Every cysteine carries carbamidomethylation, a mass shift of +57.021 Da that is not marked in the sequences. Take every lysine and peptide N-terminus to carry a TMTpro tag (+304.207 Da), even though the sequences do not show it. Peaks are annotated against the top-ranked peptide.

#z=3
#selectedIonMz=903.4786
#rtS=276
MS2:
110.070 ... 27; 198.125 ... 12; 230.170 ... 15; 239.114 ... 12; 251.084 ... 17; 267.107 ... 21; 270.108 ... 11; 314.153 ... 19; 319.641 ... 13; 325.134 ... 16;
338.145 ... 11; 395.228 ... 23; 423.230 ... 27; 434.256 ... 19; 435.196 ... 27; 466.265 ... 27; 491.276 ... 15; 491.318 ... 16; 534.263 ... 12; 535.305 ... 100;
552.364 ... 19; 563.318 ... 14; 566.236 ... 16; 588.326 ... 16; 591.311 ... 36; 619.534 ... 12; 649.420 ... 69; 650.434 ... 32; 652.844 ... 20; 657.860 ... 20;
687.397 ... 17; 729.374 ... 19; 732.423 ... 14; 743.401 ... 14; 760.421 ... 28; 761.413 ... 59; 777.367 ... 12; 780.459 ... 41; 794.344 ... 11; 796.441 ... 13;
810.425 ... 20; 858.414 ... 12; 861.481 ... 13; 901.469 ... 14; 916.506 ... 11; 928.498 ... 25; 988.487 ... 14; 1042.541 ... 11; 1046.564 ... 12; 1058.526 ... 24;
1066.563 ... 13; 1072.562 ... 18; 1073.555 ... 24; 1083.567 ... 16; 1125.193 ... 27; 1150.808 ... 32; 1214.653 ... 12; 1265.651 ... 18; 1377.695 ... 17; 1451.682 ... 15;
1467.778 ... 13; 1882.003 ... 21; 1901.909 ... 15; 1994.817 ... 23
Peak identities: {"y2": 552.364, "y3": 649.420, "y4": 780.459, "y6": 1046.564, "y8": 1214.653, "b1": 434.256, "b2": 535.305, "b4": 760.421, "b7": 1072.562, "y11-H2O(2+)": 761.413, "y12-NH3(2+)": 810.425, "b10-H2O": 1377.695, "a4": 732.423, "int. AHE": 338.145, "int. PAHE": 435.196, "int. PAHEM": 566.236, "int. PPEVPA": 591.311, "immonium H": 110.070}
Top candidate: ETPQPSQPPEVPAHEMPTK (prob. 0.99)
Modified residues: only the fixed ones | Explained intensity: 41% | From protein: Centrosomal protein of 170 kDa protein B (CEP170B, Q9Y4F5) | Residues: 232-250 | Species: Homo sapiens | Order not shown by the fragments: P3-Q4, P5-Q7, P8-V11, P12-A13, H14-E15, T18-K19

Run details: The biological material was derived from Homo sapiens. Conditions of this sample: run type: fraction series; material: spinal cord tissue; extract: high-pH reversed-phase peptide fraction; fraction: 60. Protease used: trypsin. MS2 spectra: HCD, acquired on Orbitrap Astral.